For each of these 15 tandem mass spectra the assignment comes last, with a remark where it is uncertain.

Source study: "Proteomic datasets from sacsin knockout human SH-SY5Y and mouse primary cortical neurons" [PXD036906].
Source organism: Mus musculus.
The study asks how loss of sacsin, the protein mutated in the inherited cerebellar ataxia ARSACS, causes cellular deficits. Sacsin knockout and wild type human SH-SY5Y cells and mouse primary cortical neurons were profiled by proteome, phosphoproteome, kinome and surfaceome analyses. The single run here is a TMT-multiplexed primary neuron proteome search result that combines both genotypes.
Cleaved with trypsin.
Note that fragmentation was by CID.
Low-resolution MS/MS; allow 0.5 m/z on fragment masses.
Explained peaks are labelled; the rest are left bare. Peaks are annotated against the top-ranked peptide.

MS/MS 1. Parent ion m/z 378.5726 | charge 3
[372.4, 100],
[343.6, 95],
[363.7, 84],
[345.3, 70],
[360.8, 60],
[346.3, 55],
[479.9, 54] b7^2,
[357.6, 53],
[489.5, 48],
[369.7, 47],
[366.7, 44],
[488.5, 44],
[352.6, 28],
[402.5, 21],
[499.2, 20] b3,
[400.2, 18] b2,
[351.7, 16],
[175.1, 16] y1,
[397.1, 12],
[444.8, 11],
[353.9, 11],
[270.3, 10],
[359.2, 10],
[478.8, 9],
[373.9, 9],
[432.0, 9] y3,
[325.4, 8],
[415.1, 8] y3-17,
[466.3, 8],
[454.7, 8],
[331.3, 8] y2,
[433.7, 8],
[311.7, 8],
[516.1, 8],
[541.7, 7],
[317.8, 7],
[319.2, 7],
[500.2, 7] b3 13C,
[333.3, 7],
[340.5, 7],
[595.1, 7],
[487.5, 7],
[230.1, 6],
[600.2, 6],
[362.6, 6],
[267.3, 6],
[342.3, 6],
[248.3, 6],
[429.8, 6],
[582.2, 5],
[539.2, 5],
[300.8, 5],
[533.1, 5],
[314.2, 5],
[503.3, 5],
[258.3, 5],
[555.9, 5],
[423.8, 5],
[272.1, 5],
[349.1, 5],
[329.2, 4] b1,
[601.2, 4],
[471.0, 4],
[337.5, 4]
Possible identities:
* [TMT6plex]-VAVTTTRR as its M+1 isotope (0.99)
PTMs: a TMT 6/10/11-plex tag on the N-terminus; Monoisotopic mass: 1131.6927 Da; Matched intensity: 12%; Protein match: RNA-binding Raly-like protein (Ralyl, Q8BTF8)

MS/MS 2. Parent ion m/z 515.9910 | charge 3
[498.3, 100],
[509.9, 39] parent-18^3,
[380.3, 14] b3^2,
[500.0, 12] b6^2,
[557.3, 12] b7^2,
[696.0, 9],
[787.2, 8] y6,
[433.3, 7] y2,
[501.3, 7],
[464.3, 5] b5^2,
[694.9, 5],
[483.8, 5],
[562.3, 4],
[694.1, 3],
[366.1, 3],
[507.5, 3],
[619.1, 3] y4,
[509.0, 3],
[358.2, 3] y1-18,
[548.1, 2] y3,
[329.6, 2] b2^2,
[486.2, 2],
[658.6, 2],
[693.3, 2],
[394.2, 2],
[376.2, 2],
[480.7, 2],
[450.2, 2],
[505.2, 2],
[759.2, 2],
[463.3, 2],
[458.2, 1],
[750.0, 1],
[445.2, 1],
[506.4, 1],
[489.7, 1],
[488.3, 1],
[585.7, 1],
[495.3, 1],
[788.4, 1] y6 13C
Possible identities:
* [TMT6plex]-K[TMT6plex]ATPAADGK[TMT6plex] (0.99)
PTMs: a TMT 6/10/11-plex tag on the N-terminus, a TMT 6/10/11-plex tag on K1 and a TMT 6/10/11-plex tag on K9; Monoisotopic mass: 1544.9495 Da; Mass error: +1.1 ppm; Matched intensity: 39%; Protein match: Cell cycle exit and neuronal differentiation protein 1 (Cend1, Q9JKC6)

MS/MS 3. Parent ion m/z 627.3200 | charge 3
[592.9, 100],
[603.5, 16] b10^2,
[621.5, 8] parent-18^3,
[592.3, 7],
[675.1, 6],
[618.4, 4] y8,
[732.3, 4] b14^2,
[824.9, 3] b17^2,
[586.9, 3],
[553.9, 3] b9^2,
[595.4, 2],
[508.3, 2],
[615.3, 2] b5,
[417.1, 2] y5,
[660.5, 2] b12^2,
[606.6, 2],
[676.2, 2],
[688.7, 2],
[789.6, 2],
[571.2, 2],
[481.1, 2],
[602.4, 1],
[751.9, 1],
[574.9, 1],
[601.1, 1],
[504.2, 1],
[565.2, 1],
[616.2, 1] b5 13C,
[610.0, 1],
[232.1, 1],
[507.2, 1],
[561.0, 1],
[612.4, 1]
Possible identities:
* [TMT6plex]-AAAATFSEQVGGGSGGAGR (0.90)
PTMs: a TMT 6/10/11-plex tag on the N-terminus; Monoisotopic mass: 1878.9387 Da; Mass error: -0.3 ppm; Matched intensity: 24%; Protein match: Synapsin-1 (Syn1, O88935)

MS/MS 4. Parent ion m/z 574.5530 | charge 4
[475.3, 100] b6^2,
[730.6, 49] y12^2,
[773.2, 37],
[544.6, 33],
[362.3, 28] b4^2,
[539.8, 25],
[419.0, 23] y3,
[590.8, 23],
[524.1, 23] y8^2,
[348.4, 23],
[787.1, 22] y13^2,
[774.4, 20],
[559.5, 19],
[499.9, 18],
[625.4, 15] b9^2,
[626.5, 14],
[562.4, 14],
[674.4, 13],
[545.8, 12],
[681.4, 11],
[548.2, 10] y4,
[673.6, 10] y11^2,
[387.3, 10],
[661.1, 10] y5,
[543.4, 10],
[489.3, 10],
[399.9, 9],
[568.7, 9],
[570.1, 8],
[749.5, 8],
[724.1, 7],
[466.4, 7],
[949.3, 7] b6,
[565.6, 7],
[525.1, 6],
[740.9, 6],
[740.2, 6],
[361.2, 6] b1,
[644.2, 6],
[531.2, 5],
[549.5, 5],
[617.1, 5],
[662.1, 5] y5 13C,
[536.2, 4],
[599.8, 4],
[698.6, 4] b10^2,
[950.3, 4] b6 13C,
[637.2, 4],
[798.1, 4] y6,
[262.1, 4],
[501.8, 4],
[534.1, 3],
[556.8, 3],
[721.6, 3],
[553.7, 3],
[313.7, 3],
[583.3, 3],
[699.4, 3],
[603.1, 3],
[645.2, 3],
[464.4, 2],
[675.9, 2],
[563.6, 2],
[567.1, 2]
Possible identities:
* [TMT6plex]-MQPHLLGNEFTHLEFPR (0.99)
PTMs: a TMT 6/10/11-plex tag on the N-terminus; Monoisotopic mass: 2294.1833 Da; Mass error: -0.2 ppm; Matched intensity: 42%; Protein match: Protein phosphatase 1H (Ppm1h, Q3UYC0)

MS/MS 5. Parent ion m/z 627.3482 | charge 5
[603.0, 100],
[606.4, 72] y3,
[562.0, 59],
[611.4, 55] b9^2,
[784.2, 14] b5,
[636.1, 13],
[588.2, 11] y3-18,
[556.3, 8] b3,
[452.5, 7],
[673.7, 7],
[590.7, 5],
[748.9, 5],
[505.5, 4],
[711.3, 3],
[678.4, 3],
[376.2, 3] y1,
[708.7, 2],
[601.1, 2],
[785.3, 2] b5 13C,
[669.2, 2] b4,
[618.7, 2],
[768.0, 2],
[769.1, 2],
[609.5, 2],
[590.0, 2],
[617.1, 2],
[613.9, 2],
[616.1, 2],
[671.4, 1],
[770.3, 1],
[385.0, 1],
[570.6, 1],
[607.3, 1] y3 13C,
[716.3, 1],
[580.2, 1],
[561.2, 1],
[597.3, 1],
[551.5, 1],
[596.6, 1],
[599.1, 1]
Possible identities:
* [TMT6plex]-NVLLDPQLVPGGGASEM[Carbamidomethyl]AVAHALTEK[TMT6plex] (0.20)
* [TMT6plex]-NVLLDPQLVPGGGASEMAVAH[Carbamidomethyl]ALTEK[TMT6plex] (0.20)

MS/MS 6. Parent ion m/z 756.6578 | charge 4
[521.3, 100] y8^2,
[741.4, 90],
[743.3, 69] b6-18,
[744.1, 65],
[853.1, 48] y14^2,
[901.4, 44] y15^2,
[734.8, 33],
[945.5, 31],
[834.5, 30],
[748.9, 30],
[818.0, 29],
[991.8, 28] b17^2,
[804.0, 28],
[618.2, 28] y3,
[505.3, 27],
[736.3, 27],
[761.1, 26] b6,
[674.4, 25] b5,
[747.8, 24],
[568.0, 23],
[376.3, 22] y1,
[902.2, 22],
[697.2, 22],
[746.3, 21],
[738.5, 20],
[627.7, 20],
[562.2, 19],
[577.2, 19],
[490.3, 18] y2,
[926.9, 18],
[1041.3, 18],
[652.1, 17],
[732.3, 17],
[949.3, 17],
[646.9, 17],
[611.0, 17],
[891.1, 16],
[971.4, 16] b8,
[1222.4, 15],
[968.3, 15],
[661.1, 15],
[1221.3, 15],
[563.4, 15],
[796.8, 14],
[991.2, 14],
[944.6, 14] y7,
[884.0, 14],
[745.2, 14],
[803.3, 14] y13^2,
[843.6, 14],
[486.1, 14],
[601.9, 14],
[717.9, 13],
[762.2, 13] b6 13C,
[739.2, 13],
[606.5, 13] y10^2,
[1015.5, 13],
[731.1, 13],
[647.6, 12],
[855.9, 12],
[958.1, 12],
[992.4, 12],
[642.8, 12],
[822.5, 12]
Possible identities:
* [TMT6plex]-NSSGVSPLYSPVSFC[Carbamidomethyl]GIPGGVLQNK[TMT6plex] as its M+1 isotope (0.99)
PTMs: a TMT 6/10/11-plex tag on the N-terminus, carbamidomethylation on C15 and a TMT 6/10/11-plex tag on K25; Monoisotopic mass: 3021.5999 Da; Matched intensity: 32%; Protein match: WD repeat-containing protein 11 (Wdr11, Q8K1X1)

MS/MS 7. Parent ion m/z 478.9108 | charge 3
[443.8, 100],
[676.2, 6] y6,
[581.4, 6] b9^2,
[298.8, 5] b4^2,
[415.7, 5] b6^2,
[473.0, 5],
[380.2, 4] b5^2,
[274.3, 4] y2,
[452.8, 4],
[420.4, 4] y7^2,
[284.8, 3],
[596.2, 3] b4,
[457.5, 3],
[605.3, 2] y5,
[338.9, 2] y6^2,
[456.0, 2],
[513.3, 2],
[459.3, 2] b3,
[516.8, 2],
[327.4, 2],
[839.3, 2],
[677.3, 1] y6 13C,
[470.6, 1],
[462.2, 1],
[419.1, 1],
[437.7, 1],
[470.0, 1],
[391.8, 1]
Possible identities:
* [TMT6plex]-AASHYASDEVR (0.99)
PTMs: a TMT 6/10/11-plex tag on the N-terminus; Monoisotopic mass: 1433.7102 Da; Mass error: +0.3 ppm; Matched intensity: 25%; Protein match: Spectrin alpha chain, non-erythrocytic 1 (Sptan1, P16546)

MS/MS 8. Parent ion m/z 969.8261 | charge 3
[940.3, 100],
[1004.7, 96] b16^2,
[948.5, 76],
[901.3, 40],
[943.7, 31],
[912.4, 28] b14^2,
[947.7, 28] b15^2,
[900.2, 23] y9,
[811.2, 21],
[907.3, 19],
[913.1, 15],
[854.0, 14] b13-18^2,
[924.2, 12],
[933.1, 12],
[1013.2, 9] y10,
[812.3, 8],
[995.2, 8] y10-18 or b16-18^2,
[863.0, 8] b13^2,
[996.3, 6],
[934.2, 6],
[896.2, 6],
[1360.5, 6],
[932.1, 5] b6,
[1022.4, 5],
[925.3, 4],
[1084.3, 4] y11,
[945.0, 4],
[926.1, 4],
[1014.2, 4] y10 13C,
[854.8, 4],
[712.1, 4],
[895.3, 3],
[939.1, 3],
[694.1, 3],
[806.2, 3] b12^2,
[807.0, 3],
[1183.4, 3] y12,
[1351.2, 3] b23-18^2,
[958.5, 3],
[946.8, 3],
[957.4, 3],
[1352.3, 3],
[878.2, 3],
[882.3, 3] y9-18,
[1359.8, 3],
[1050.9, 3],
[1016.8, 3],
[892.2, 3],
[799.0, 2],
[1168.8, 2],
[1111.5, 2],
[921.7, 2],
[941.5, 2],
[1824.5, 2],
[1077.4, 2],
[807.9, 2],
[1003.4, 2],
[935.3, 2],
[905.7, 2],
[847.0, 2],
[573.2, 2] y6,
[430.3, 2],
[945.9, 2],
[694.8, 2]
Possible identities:
* [TMT6plex]-SLPYNQPGTC[Carbamidomethyl]YTLVALPTEDPTAVA (0.90)
PTMs: a TMT 6/10/11-plex tag on the N-terminus and carbamidomethylation on C10; Monoisotopic mass: 2906.4575 Da; Mass error: -0.3 ppm; Matched intensity: 35%; Protein match: Coatomer subunit gamma-1 (Copg1, Q9QZE5)

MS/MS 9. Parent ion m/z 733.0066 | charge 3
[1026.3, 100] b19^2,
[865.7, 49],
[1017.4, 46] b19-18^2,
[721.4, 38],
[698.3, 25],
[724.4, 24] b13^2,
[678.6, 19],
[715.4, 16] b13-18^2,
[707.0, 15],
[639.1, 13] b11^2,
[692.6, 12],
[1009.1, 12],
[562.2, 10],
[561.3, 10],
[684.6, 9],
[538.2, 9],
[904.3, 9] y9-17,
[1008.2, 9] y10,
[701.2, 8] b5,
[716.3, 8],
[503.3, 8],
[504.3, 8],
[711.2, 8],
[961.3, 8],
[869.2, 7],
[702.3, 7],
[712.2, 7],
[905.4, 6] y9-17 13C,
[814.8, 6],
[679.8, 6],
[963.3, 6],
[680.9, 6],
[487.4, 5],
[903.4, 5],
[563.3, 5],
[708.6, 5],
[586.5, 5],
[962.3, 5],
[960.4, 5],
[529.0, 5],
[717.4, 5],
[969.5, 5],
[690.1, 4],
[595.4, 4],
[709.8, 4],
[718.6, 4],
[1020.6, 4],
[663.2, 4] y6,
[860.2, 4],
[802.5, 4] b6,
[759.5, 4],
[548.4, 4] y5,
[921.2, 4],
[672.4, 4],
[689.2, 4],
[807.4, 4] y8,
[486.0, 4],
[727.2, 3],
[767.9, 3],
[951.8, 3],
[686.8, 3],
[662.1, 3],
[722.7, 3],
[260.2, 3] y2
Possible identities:
* [TMT6plex]-ALASETNGTDSNGSN[Deamidated]SSNIQ (0.70)
* [TMT6plex]-ALASETNGTDSNGSNSSN[Deamidated]IQ (0.05)
* [TMT6plex]-ALASETNGTDSN[Deamidated]GSNSSNIQ (0.05)
Protein match: Protein phosphatase 3 catalytic subunit alpha (Ppp3ca, P63328)

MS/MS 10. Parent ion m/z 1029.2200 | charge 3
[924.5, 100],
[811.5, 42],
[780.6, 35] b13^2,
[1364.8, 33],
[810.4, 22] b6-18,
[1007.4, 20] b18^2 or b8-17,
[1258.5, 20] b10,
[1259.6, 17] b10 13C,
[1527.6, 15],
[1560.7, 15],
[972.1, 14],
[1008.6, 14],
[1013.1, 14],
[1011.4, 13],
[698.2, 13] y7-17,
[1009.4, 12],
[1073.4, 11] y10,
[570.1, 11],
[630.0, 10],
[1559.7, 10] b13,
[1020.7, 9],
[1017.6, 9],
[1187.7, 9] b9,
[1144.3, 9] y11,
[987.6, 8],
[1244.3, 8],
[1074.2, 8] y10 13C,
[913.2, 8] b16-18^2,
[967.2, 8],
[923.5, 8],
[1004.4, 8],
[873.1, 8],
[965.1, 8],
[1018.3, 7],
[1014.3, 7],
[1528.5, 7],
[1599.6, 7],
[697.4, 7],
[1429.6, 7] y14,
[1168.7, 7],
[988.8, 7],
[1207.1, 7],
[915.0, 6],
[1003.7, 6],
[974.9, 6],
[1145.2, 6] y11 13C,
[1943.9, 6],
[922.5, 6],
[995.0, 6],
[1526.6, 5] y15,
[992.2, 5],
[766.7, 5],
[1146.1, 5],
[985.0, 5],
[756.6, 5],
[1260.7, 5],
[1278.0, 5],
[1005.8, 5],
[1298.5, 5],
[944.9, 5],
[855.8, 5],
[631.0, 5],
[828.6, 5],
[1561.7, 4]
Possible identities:
* [TMT6plex]-LTPSVTPVYAPGFPSVVAPNFSLGVEPN (0.90)
PTMs: a TMT 6/10/11-plex tag on the N-terminus; Monoisotopic mass: 3084.6375 Da; Mass error: +0.2 ppm; Matched intensity: 27%; Protein match: Dystonin (Dst, Q91ZU6)

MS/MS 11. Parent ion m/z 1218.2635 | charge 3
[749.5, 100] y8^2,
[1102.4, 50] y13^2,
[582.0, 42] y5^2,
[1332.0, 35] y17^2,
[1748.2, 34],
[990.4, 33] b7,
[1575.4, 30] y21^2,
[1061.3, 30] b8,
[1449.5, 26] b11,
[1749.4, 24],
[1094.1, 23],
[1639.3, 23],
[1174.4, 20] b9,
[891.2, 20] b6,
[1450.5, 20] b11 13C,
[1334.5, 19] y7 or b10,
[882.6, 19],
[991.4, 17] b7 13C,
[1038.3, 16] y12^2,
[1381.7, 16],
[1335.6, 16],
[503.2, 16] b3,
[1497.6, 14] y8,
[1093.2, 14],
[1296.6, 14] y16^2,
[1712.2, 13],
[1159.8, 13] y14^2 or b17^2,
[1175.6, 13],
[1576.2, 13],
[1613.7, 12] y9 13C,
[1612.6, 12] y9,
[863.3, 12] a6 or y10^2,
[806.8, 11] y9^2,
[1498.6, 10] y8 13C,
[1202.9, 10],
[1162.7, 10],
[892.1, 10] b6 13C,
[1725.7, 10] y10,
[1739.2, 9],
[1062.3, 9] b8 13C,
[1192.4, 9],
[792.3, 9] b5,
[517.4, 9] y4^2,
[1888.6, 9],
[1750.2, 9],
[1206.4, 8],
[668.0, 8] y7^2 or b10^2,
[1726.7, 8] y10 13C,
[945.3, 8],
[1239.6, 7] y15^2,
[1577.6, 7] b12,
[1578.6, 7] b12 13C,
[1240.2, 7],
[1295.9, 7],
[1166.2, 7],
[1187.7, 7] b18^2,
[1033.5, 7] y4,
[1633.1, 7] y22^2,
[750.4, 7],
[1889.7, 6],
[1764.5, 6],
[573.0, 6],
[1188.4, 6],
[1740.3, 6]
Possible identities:
* [TMT6plex]-SADEC[Carbamidomethyl]VVALC[Carbamidomethyl]DQWYLDYGDENWK[TMT6plex]K[TMT6plex] as its M+1 isotope (0.80)
* [TMT6plex]-SADEC[Carbamidomethyl]VVALC[Carbamidomethyl]DQ[Deamidated]WYLDYGDENWK[TMT6plex]K[TMT6plex] (0.20)
Protein match: Leucine--tRNA ligase, cytoplasmic (Lars1, Q8BMJ2)

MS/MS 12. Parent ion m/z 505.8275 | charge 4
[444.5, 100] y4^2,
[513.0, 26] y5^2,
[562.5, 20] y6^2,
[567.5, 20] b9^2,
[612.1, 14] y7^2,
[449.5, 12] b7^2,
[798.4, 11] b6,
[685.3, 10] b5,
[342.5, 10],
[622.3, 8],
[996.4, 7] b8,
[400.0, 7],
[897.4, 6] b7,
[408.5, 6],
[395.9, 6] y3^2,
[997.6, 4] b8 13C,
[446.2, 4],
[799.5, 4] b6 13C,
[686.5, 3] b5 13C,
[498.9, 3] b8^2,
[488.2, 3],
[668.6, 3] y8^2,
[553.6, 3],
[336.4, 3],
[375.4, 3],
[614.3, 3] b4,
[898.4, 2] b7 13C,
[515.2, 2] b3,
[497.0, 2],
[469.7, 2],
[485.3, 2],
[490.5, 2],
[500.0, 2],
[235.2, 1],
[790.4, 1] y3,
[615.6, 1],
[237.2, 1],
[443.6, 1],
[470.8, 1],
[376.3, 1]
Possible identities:
* [TMT6plex]-LGDVAIVVHPGK[TMT6plex]K[TMT6plex] (0.99)
PTMs: a TMT 6/10/11-plex tag on the N-terminus, a TMT 6/10/11-plex tag on K12 and a TMT 6/10/11-plex tag on K13; Monoisotopic mass: 2019.2813 Da; Mass error: -0.2 ppm; Matched intensity: 80%; Protein match: Dihydropyrimidinase-related protein 5 (Dpysl5, Q9EQF6)

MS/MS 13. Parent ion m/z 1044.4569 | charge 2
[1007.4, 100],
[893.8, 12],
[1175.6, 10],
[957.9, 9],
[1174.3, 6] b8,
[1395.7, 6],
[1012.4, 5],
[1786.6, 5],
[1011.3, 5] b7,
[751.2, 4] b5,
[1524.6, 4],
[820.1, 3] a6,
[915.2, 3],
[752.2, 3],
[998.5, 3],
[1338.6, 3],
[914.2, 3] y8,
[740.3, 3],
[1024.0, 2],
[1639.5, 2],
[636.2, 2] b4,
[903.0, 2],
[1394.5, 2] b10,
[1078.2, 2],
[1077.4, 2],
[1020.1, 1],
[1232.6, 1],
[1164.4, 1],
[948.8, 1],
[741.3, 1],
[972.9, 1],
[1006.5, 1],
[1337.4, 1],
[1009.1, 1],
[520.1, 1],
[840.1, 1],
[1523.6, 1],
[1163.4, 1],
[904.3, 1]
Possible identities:
* [TMT6plex]-GGYEDPYYGYEDFQVG (0.90)
PTMs: a TMT 6/10/11-plex tag on the N-terminus; Monoisotopic mass: 2086.8999 Da; Mass error: -0.3 ppm; Matched intensity: 12%

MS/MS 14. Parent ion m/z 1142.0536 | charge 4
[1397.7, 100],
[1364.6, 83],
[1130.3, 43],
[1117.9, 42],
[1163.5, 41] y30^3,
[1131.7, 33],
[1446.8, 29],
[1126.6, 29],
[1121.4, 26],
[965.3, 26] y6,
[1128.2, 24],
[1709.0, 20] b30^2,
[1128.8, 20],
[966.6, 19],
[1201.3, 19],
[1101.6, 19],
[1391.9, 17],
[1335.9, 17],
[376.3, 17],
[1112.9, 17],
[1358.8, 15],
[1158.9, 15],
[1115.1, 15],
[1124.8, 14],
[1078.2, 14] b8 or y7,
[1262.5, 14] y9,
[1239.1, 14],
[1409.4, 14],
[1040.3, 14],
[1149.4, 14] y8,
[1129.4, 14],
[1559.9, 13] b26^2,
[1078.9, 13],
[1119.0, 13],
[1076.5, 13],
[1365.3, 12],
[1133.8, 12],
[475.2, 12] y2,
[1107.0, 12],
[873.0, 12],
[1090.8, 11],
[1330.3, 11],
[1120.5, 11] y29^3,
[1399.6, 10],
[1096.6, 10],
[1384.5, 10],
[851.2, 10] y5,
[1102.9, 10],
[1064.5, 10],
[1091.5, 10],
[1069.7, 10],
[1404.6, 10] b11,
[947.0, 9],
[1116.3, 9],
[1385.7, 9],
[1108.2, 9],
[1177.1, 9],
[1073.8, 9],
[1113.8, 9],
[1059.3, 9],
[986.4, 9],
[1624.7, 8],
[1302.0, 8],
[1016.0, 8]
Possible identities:
* [TMT6plex]-GILGYTEDQVVSC[Carbamidomethyl]DFNSNSH[Carbamidomethyl]SSTFDAGAGIALNDNFVK[TMT6plex] (0.30)
* [TMT6plex]-GILGYTEDQVVSC[Carbamidomethyl]DFNSNSHSSTFD[Carbamidomethyl]AGAGIALNDNFVK[TMT6plex] (0.10)

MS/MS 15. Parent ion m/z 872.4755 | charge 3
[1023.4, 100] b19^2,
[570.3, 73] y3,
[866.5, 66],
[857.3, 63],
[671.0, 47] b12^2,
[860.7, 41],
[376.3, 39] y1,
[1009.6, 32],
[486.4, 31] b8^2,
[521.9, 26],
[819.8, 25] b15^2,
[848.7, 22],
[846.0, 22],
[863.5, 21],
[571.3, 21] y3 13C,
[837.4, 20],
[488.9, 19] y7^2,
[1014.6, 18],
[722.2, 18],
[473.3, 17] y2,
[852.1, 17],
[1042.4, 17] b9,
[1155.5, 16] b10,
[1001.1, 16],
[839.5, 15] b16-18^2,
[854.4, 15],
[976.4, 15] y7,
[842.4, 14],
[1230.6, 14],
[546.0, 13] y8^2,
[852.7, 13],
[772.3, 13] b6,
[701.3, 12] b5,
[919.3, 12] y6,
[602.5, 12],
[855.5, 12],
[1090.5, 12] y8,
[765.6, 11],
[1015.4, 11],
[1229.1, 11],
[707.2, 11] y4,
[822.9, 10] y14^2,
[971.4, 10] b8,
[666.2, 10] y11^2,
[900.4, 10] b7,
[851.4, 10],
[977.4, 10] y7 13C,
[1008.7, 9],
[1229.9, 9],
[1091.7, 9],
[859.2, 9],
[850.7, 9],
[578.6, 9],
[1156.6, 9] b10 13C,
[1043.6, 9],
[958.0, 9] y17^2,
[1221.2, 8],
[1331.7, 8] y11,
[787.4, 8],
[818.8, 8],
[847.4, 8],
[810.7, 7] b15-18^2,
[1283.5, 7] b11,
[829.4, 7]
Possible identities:
* [TMT6plex]-AQNSAAQAAIQGALNGPDHPPK[TMT6plex] as its M+1 isotope (0.98)
PTMs: a TMT 6/10/11-plex tag on the N-terminus and a TMT 6/10/11-plex tag on K22; Monoisotopic mass: 2613.4029 Da; Matched intensity: 50%; Protein match: Neuron navigator 3 (Nav3, Q80TN7)